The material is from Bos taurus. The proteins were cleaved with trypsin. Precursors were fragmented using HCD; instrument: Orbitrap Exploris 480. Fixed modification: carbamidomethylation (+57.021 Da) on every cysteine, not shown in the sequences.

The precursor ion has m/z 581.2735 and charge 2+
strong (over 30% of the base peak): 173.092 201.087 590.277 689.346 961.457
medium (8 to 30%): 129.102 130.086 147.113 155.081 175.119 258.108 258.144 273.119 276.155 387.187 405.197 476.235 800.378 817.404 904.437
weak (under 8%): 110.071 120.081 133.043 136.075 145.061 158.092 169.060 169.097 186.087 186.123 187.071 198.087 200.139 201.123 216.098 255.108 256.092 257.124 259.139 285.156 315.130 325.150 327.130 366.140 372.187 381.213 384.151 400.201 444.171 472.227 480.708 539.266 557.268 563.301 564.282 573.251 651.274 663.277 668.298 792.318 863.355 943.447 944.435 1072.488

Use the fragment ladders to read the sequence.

For the precursor at m/z 581.2735 in charge state 2+, the neutral mass is 1160.532 Da.

y ions: C-terminus first, starting mass water plus a proton (19.018):
y1 147.113: +128.095 = K
y2 276.155: +129.042 = E
y3 405.197: +129.042 = E
y4 476.235: +71.038 = A
y5 590.277: +114.042 = N
y6 689.346: +99.069 = V
y7 817.404: +128.058 = Q
y8 904.437: +87.033 = S
y9 961.457: +57.020 = G
Step from the last y ion to MH+: 200.08 = perhaps A + E (order unknown)

b fragments, read from the N-terminus, starting with one proton (1.007):
b2 201.087: +200.080 = perhaps A + E (order unknown)
b3 258.108: +57.021 = G

So far the sequence reads (200.080 Da)GSQVNAEEK, with masses in place of the unread parts.

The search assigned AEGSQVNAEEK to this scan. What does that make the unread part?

200.080 Da is AE, whose residues add up to 200.080.
Total: 1160.531 Da calculated, 1160.532 Da from the precursor.

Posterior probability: 0.99
Ion assignments: 173.092 (a2), 961.457 (y9), 201.087 (b2), 590.277 (y5), 689.346 (y6), 476.235 (y4), 129.102 (y1-H2O), 147.113 (y1), 276.155 (y2), 817.404 (y7), 800.378 (y7-NH3), 258.144 (y2-H2O), 904.437 (y8), 258.108 (b3), 273.119 (int GSQ), 387.187 (y3-H2O), 405.197 (y3), 130.086 (y1-NH3), 573.251 (y5-NH3), 216.098 (int SQ), 255.108 (int GSQ-H2O), 943.447 (y9-H2O), 145.061 (int GS), 186.087 (int NA), 944.435 (y9-NH3), 400.201 (y7-H2O++), 372.187 (int GSQV), 315.130 (int NAE), 327.130 (b4-H2O), 668.298 (b7-H2O), 198.087 (int SQ-H2O), 285.156 (int VNA), 1072.488 (y10-H2O), 472.227 (y9-H2O++), 169.060 (int EG-H2O), 158.092 (int NA-CO), 444.171 (int NAEE), 187.071 (int EG)